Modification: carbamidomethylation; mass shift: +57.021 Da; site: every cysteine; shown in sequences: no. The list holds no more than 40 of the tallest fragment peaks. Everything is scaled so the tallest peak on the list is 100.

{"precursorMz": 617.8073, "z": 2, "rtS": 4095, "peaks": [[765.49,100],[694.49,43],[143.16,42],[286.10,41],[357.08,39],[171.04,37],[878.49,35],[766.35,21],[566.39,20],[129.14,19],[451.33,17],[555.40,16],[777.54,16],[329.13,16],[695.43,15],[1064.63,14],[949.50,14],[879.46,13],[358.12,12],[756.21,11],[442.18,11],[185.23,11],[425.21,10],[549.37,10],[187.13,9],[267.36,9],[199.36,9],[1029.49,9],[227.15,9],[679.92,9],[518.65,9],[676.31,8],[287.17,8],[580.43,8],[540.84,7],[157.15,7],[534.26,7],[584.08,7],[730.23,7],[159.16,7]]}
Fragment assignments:
143.16,a2
157.15,y1-18
171.04,b2
286.10,b3
329.13,a4
357.08,b4
358.12,b4 M+1
451.33,y3
549.37,y4-17
566.39,y4
580.43,y10-18^2
676.31,y5-18
694.49,y5
695.43,y5 M+1
765.49,y6
878.49,y7
879.46,y7 M+1
949.50,y8
1064.63,y9
Call: GLDALAQDFER - 0.99
PTMs: none | Intensity explained: 69% | Order taken from the database: G1-L2, F9-R11

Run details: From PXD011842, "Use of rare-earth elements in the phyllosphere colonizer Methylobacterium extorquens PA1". The material is from Methylorubrum extorquens PA1. Sample details: strain: PA1; material: bacterial cells; setting: in planta (Arabidopsis thaliana phyllosphere). The proteins had been digested by trypsin. Acquired on Orbitrap Fusion with HCD. The fragment scans are low resolution (about ±0.5 m/z).